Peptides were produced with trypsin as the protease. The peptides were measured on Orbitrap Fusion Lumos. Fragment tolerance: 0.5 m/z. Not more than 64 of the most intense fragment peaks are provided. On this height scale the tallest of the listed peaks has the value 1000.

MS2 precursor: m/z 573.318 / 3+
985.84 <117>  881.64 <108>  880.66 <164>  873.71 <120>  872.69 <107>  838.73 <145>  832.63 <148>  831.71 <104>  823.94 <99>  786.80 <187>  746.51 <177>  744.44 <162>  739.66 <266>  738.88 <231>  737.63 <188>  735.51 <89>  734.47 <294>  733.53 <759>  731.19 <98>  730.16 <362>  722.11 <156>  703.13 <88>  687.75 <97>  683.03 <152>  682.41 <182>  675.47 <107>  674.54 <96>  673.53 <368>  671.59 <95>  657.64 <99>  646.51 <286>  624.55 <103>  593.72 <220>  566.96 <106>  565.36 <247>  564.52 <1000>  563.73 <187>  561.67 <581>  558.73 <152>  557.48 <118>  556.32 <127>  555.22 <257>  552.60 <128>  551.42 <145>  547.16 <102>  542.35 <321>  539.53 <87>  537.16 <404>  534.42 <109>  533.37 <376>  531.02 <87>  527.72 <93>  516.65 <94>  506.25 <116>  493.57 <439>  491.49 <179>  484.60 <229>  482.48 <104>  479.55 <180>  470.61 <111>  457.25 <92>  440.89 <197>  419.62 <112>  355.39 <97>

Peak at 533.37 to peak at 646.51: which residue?
Delta = 113.14; match: leucine or isoleucine (L/I) (residue mass 113.08).

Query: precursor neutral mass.
It is 1716.932 Da, since (m/z − 1.00728) × 3 gives that value.

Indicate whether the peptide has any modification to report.
No, none.

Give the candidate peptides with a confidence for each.
LKIPVGETFSLDEAAK
Estimated confidence: 99%

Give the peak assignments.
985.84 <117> [b9+]  881.64 <108> [y8+ isotope]  880.66 <164> [y8+]  873.71 <120> [none]  872.69 <107> [none]  838.73 <145> [b8+]  832.63 <148> [none]  831.71 <104> [none]  823.94 <99> [none]  786.80 <187> [b15++]  746.51 <177> [none]  744.44 <162> [none]  739.66 <266> [none]  738.88 <231> [none]  737.63 <188> [b7+]  735.51 <89> [none]  734.47 <294> [y7+ isotope]  733.53 <759> [y7+]  731.19 <98> [none]  730.16 <362> [none]  722.11 <156> [none]  703.13 <88> [none]  687.75 <97> [none]  683.03 <152> [none]  682.41 <182> [y13++]  675.47 <107> [none]  674.54 <96> [none]  673.53 <368> [none]  671.59 <95> [none]  657.64 <99> [none]  646.51 <286> [y6+]  624.55 <103> [none]  593.72 <220> [b11++]  566.96 <106> [none]  565.36 <247> [none]  564.52 <1000> [none]  563.73 <187> [none]  561.67 <581> [none]  558.73 <152> [none]  557.48 <118> [none]  556.32 <127> [none]  555.22 <257> [none]  552.60 <128> [none]  551.42 <145> [b5+]  547.16 <102> [none]  542.35 <321> [none]  539.53 <87> [none]  537.16 <404> [b10++]  534.42 <109> [y5+ isotope]  533.37 <376> [y5+]  531.02 <87> [none]  527.72 <93> [none]  516.65 <94> [none]  506.25 <116> [none]  493.57 <439> [b9++]  491.49 <179> [y9++]  484.60 <229> [none]  482.48 <104> [none]  479.55 <180> [none]  470.61 <111> [none]  457.25 <92> [none]  440.89 <197> [y8++]  419.62 <112> [none]  355.39 <97> [b3+]

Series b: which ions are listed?
b3, b5, b7, b8, b9, b10, b11 and b15.

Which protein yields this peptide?
Enoyl reductase (ER) domain-containing protein (SELMODRAFT_410874, D8RG52), residues 324 to 339; it is shared, with other genes numbering 1.

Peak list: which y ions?
y5, y6, y7, y8, y9 and y13.

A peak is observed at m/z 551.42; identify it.
m/z 551.42 is assigned as b5+, that is, the first 5 residues (LKIPV), charge 1+.